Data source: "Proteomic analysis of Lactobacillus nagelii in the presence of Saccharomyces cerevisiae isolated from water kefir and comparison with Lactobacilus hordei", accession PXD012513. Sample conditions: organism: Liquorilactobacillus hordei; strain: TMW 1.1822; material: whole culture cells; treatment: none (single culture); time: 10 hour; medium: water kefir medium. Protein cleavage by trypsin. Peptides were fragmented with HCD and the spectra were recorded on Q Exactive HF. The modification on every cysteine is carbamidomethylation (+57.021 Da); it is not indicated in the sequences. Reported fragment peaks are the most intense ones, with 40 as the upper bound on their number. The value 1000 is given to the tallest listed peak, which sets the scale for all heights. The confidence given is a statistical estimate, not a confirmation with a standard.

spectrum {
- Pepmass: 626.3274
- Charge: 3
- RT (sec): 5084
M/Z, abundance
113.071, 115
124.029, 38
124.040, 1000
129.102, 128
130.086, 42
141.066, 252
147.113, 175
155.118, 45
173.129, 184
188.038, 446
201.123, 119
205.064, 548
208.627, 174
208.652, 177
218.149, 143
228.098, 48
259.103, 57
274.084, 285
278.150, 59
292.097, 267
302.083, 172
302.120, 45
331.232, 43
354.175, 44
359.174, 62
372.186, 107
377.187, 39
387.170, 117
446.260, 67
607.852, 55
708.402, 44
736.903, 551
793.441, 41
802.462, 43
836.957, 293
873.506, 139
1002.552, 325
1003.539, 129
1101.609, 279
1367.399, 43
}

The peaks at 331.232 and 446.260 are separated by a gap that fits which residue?
The gap comes to 115.028. The residue that fits is aspartate (D), residue mass 115.027.

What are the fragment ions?
147.113 (y1 +K); 218.149 (y2 +A); 331.232 (y3 +L); 446.260 (y4 +D); 802.462 (y7 +DKI); 873.506 (y8 +A); 1002.552 (y9 +E); 1101.609 (y10 +V); 607.852 (y11++ +L); 708.402 (y13++ +NS); 736.903 (y14++ +G); 793.441 (y15++ +I); 836.957 (y16++ +S); 205.064 (b2 +GM[+15.9949]); 292.097 (b3 +S); 129.102 (y1-H2O); 130.086 (y1-NH3); 201.123 (y2-NH3); 141.066 (b2-CH4SO); 228.098 (b3-CH4SO); 274.084 (b3-H2O); 387.170 (b4-H2O); 259.103 (int GNS); 372.186 (int SIGN)

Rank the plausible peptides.
* GM[+15.9949]SIGNSLVEADKIDLAK | 99%

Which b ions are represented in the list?
b2 and b3.

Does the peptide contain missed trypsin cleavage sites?
1; cleavage was missed after K13.

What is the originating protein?
Phosphoglycerate kinase (pgk, A0A3Q8C902, Liquorilactobacillus hordei), residues 236 to 253.

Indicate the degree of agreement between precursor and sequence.
The computed m/z is 626.3277; the error is therefore -0.4 ppm.